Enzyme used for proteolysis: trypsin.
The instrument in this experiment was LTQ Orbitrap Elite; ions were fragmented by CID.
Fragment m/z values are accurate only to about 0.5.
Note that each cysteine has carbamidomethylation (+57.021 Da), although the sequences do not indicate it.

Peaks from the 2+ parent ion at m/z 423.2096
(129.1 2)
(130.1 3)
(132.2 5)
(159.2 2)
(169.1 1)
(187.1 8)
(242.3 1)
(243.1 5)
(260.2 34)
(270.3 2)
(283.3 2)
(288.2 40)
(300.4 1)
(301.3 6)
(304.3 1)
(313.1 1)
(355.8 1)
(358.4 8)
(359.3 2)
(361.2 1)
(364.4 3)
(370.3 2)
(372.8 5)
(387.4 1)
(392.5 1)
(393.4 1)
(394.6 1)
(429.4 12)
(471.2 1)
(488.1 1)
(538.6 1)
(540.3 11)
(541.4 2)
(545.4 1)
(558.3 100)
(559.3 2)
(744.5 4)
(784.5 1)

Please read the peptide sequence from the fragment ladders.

The precursor sits at m/z 423.2096 with charge 2+, so the neutral mass is 844.405 Da.

We read the y series from the C-terminus, starting from water plus a proton (19.018):
y? 301.3: +282.3 = residues not identified by this step
y? 358.4: +57.1 = G
y? 429.4: +71.0 = A
y? 558.3: +128.9 = E
y? 744.5: +186.2 = W
Subtracting the last y ion from MH+: 100.9 = T

Start at 1.007 (a proton) and follow the b series from the N-terminus:
b2 288.2: +287.2 = possibly M + R, or T + W
b? 545.4: +257.2 = possibly A + W, or C(+57.02) + P, or E + K/Q, or R + T
Taking water and the last b ion from MH+ leaves 282.0 = residues not identified by this step

Sequence with mass gaps: TWEAG[282.3].

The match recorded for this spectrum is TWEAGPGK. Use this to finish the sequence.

PGK accounts for the 282.3 gap (calc. 282.169).
The whole peptide comes to 844.408 Da, against 844.405 measured.

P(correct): 0.99
Marked peaks: y6 at 558.3, b2 at 288.2, a2 at 260.2, y5 at 429.4, y6-H2O at 540.3, y4 at 358.4, y3 at 301.3, y7 2+ at 372.8, y7 at 744.5, y1-NH3 at 130.1, y4 M+1 at 359.3, y3-H2O at 283.3, y6 M+1 at 559.3, b5 at 545.4